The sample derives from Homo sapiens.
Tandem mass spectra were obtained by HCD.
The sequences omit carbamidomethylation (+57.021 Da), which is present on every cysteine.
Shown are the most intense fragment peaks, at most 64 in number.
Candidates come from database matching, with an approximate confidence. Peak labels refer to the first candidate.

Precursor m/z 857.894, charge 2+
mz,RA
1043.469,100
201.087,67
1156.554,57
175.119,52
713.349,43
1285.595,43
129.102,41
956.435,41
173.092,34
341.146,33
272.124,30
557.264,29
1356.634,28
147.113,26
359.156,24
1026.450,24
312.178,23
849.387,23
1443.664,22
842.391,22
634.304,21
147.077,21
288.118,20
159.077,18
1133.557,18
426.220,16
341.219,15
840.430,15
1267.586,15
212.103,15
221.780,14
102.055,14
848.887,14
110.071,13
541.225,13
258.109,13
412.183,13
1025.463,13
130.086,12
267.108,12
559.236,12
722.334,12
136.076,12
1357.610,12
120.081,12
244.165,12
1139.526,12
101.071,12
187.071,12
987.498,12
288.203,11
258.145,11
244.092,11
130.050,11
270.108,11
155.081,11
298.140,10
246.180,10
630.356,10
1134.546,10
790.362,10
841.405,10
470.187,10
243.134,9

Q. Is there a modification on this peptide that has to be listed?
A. No modifications to list.

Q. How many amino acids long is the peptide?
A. Residues: 16.

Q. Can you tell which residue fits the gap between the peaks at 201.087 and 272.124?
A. The two peaks differ by 71.037; this matches alanine (A), residue mass 71.037.

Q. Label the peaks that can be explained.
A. Imm-E (102.055), Imm-H (110.071), internal AS (159.077), a2 (173.092), y1 (175.119), internal EG (187.071), b2 (201.087), internal EL (243.134), internal NE (244.092), internal EAS-H2O (270.108), b3 (272.124), internal EAS (288.118), y2 (312.178), b4-H2O (341.146), b4 (359.156), b5-H2O (412.183), y3 (426.220), b6-H2O (541.225), y4 (557.264), b6 (559.236), y6 (713.349), y13 2+ (722.334), y7 (842.391), prec-H2O 2+ (848.887), prec-NH3 2+ (849.387), y8 (956.435), y9-H2O (1025.463), y9-NH3 (1026.450), y9 (1043.469), y10-NH3 (1139.526), y10 (1156.554), y11-H2O (1267.586), y11 (1285.595), y12 (1356.634), y13 (1443.664)

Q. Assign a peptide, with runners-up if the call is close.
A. AEASAELSNEGVMNHR (99%)

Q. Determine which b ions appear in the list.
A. b2, b3, b4 and b6.

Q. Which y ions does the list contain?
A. y1, y2, y3, y4, y6, y7, y8, y9, y10, y11, y12 and y13.